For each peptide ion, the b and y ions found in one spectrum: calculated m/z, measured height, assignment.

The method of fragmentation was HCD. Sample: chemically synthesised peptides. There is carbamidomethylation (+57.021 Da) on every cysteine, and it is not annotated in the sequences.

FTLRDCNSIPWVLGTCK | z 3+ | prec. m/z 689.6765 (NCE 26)
249.12 ... 0.020 b2 | 307.14 ... 0.020 y2 |
408.19 ... 0.010 y3 | 454.21 ... 0.030 b7 2+ |
465.21 ... 0.100 y4 | 480.75 ... 0.670 y8 2+ |
497.72 ... 0.170 b8 2+ | 518.31 ... 0.010 b4 |
554.27 ... 0.020 b9 2+ | 578.30 ... 0.140 y5 |
677.37 ... 0.150 y6 | 745.37 ... 0.010 b12 2+ |
793.37 ... 0.020 b6 | 863.44 ... 0.080 y7 |
907.41 ... 0.020 b7 | 960.50 ... 1.000 y8 |
994.44 ... 0.270 b8 | 1107.53 ... 0.350 b9

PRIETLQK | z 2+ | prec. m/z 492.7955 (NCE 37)
147.11 ... 0.410 y1 | 248.65 ... 0.040 b4 2+ |
254.16 ... 0.210 b2 | 275.17 ... 0.100 y2 |
299.17 ... 0.120 b5 2+ | 355.71 ... 0.030 b6 2+ |
367.25 ... 0.030 b3 | 388.26 ... 0.020 y3 |
489.30 ... 0.030 y4 | 496.29 ... 0.380 b4 |
597.34 ... 1.000 b5 | 710.42 ... 0.950 b6 |
731.43 ... 0.040 y6 | 838.48 ... 0.420 b7

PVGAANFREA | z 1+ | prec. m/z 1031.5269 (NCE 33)
197.13 ... 0.310 b2 | 254.15 ... 0.650 b3 |
325.19 ... 1.000 b4 | 375.20 ... 0.320 y3 |
396.22 ... 0.710 b5 | 510.27 ... 0.590 b6 |
522.27 ... 0.520 y4 | 636.31 ... 0.290 y5 |
657.34 ... 0.440 b7 | 707.35 ... 0.240 y6 |
778.38 ... 0.130 y7 | 813.44 ... 0.780 b8 |
835.41 ... 0.230 y8 | 934.47 ... 0.140 y9 |
942.48 ... 0.540 b9

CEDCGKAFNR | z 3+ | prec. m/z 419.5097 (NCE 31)
175.12 ... 0.220 y1 | 289.16 ... 0.130 y2 |
290.08 ... 0.080 b2 | 318.18 ... 0.050 y5 2+ |
346.70 ... 0.150 y6 2+ | 405.11 ... 0.100 b3 |
426.71 ... 0.700 y7 2+ | 436.23 ... 0.540 y3 |
484.22 ... 0.700 y8 2+ | 507.27 ... 1.000 y4 |
548.75 ... 0.380 y9 2+ | 635.36 ... 0.090 y5 |
692.38 ... 0.350 y6 | 852.41 ... 0.030 y7

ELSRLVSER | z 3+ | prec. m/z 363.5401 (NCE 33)
175.12 ... 0.472 y1 | 304.16 ... 0.067 y2 |
380.23 ... 0.079 y6 2+ | 391.19 ... 1.000 y3 |
423.74 ... 0.596 y7 2+ | 480.29 ... 0.112 y8 2+ |
486.27 ... 0.011 b4 | 490.26 ... 0.191 y4 |
603.35 ... 0.101 y5

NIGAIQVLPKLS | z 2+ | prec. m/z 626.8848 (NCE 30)
106.05 ... 0.090 y1 | 228.13 ... 0.680 b2 |
285.16 ... 0.250 b3 | 347.23 ... 0.090 y3 |
356.19 ... 0.360 b4 | 444.28 ... 1.000 y4 |
469.28 ... 0.230 b5 | 557.37 ... 0.250 y5 |
597.34 ... 0.060 b6 | 656.43 ... 0.110 y6 |
696.40 ... 0.090 b7 | 784.49 ... 0.200 y7 |
809.49 ... 0.080 b8 | 897.58 ... 0.200 y8 |
968.61 ... 0.070 y9 | 1025.64 ... 0.770 y10

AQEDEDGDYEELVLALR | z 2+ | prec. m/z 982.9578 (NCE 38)
175.12 ... 0.710 y1 | 200.10 ... 1.000 b2 |
288.20 ... 0.270 y2 | 329.15 ... 0.160 b3 |
359.24 ... 0.580 y3 | 444.17 ... 0.080 b4 |
472.32 ... 0.780 y4 | 571.39 ... 0.430 y5 |
573.22 ... 0.020 b5 | 684.48 ... 0.480 y6 |
813.52 ... 0.480 y7 | 942.56 ... 0.420 y8 |
1105.63 ... 0.750 y9 | 1220.65 ... 0.160 y10 |
1277.67 ... 0.660 y11 | 1392.70 ... 0.360 y12 |
1521.74 ... 0.130 y13 | 1636.77 ... 0.110 y14 |
1765.81 ... 0.060 y15

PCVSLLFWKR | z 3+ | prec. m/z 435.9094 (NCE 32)
175.12 ... 1.000 y1 | 258.09 ... 0.290 b2 |
303.21 ... 0.220 y2 | 318.68 ... 0.140 y4 2+ |
357.16 ... 0.170 b3 | 375.23 ... 0.090 y5 2+ |
444.19 ... 0.270 b4 | 475.28 ... 0.060 y7 2+ |
489.29 ... 0.580 y3 | 557.28 ... 0.130 b5 |
604.83 ... 0.070 y9 2+ | 636.36 ... 0.810 y4 |
670.36 ... 0.040 b6 | 749.45 ... 0.250 y5 |
862.53 ... 0.070 y6 | 949.56 ... 0.360 y7